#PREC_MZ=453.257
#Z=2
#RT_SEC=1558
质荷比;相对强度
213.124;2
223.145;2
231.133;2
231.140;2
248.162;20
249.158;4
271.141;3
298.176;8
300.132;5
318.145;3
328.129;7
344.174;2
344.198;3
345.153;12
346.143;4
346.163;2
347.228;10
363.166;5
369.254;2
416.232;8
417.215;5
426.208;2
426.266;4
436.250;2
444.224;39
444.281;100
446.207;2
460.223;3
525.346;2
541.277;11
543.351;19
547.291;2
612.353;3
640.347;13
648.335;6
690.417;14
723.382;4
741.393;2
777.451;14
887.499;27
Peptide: QSFVPVTK
ID confidence: 99%
Calculated monoisotopic mass: 904.5018 Da | Explained intensity: 74% | Cleavages seen: 6 of 7 | Taxon: Caulobacter vibrioides | Observed mass: 904.499 Da
Marked peaks: 444.28 (y4), 444.22 (b4-H2O), 248.16 (y2), 543.35 (y5), 777.45 (y7), 690.42 (y6), 640.35 (b6-H2O), 345.15 (b3-H2O), 541.28 (b5-H2O), 347.23 (y3), 298.18 (int. PVT), 363.17 (b3), 426.27 (y4-H2O), 346.14 (b3-NH3), 344.20 (int. FVP), 741.39 (b7-H2O), 525.35 (y5-H2O), 231.13 (y2-NH3)

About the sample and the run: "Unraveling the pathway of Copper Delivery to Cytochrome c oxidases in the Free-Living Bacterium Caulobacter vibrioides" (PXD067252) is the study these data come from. Source organism: Caulobacter vibrioides NA1000. Experimental condition: strain: NA1000; material: whole cells. The peptides result from digestion with trypsin. Measured on timsTOF Pro.